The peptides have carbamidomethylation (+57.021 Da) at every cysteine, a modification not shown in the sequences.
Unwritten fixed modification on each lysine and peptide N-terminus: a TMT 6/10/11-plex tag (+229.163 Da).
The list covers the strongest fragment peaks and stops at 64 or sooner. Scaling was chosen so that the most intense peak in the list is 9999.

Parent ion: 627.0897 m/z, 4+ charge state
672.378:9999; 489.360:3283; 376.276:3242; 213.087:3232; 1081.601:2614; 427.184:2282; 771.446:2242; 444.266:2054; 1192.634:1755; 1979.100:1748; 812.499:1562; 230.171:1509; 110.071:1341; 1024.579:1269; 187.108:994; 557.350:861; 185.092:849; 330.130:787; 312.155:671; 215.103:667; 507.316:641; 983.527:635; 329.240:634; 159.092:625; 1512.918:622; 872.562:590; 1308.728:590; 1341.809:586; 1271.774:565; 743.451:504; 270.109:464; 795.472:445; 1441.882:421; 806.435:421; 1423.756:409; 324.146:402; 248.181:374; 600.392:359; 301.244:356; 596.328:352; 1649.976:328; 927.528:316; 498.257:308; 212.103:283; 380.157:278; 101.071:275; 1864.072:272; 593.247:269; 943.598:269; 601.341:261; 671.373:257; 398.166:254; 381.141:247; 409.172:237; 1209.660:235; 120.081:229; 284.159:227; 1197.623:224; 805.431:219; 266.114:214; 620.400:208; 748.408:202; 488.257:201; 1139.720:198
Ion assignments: 672.38 b4; 489.36 y2; 376.28 y1; 213.09 int(PD); 1081.60 y7; 427.18 int(DVPD); 771.45 b5; 444.27 b2; 1192.63 y8-NH3; 812.50 y4; 230.17 intact tag; 110.07 immonium H; 1024.58 y6; 187.11 int(DV-CO); 557.35 b3; 185.09 int(PD-CO); 330.13 int(DVD); 312.16 int(DVP); 215.10 int(DV); 983.53 b7; 329.24 b1; 159.09 immonium W; 1308.73 y9; 743.45 a5; 270.11 int(GPD); 795.47 y4-NH3; 1423.76 y10; 324.15 int(WH); 301.24 a1; 596.33 y8-H2O++; 927.53 y5; 101.07 immonium Q; 398.17 int(QGPD); 1209.66 y8; 1197.62 b9
Sequence: VDIDVPDVDVQGPDWHLK (99%)
Mass error: -0.8 ppm
Matched intensity: 81%
Bond coverage: 15 of 17
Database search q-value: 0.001
Source protein: Neuroblast differentiation-associated protein AHNAK (AHNAK, Q09666)
Measured neutral mass: 2504.330 Da
Order not shown by the fragments: P6-D7, W15-H16

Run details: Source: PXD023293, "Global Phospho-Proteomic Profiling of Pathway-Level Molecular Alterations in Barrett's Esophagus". Sampled organism(s): Homo sapiens. Conditions of this sample: material: esophageal biopsy; multiplexed: Barrett's esophagus, paired adjacent normal and non-Barrett's control biopsies. Protease: trypsin. The instrument used was Q Exactive HF-X. The software merged each recognised isotope cluster into one peak at charge 1.